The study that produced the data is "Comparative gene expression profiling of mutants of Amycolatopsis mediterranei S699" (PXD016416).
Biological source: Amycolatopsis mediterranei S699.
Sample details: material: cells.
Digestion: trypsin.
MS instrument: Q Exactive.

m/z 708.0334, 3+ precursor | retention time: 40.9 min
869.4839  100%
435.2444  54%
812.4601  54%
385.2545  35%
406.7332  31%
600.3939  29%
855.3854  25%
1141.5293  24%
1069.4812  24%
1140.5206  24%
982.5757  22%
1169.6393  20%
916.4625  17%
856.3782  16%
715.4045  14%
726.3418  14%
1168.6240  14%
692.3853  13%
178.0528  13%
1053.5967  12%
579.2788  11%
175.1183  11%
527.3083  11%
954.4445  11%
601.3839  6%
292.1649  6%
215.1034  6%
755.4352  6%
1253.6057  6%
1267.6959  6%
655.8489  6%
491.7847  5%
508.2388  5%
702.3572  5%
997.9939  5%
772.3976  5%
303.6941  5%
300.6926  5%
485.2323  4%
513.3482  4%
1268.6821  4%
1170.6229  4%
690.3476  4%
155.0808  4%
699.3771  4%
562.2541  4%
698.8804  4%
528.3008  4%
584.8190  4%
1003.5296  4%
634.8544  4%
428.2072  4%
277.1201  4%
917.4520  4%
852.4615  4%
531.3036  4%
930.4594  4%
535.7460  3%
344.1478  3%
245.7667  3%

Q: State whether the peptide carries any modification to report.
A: No modification to report.

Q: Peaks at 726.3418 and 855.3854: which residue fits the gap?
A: The step is 129.0436; glutamate (E) has residue mass 129.0426 and matches it.

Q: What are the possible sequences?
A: KYTDAFEVDALGPDSKPIR, almost certain

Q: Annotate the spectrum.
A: y1 = 175.1183, y3 = 385.2545, y4 = 513.3482, y5^2+ = 300.6926, y6 = 715.4045, y7 = 812.4601, y7^2+ = 406.7332, y8 = 869.4839, y8^2+ = 435.2444, y9 = 982.5757, y9^2+ = 491.7847, y10 = 1053.5967, y10^2+ = 527.3083, y11 = 1168.6240, y11^2+ = 584.8190, y12 = 1267.6959, y13^2+ = 698.8804, y14^2+ = 772.3976, b2 = 292.1649, b4 = 508.2388, b5 = 579.2788, b6 = 726.3418, b7 = 855.3854, b8 = 954.4445, b9 = 1069.4812, b10 = 1140.5206, b11 = 1253.6057, y8-NH3 = 852.4615, b5-NH3 = 562.2541, precursor-NH3^3+ = 702.3572, GP internal = 155.0808, VD internal = 215.1034, FE internal = 277.1201, y13^2+ isotope = 699.3771, b10 isotope = 1141.5293

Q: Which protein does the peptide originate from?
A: Proline--tRNA ligase (proS, A0A9R0U7E2), residues 433 to 451.